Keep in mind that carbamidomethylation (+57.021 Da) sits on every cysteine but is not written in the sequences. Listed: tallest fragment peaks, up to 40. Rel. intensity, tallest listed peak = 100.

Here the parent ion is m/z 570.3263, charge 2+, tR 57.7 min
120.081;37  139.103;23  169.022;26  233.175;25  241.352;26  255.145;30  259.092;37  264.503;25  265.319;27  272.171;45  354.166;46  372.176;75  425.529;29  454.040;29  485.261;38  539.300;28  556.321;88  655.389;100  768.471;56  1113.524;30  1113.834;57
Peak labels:
272.17	y2
556.32	y5
655.39	y6
768.47	y7
259.09	b2
372.18	b3
485.26	b4
255.15	y2-NH3
354.17	b3-H2O
Hits:
- (+27.99)-ETLLVGQVPR (0.90)
Modifications: formylation on the N-terminus
Theoretical neutral mass: 1138.6346 Da
Mass error: +3.0 ppm
Backbone bonds with an ion: 5 of 9
Order not shown by the fragments: E1-T2, G6-V8, P9-R10

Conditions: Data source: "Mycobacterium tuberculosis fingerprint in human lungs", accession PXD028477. Species listed for the study: Homo sapiens and Mycobacterium tuberculosis H37Rv. The sample: material: exhaled breath condensate; extract: total protein, trypsin digest. Proteins were digested with trypsin. Measurements were performed with Q Exactive HF-X as the instrument.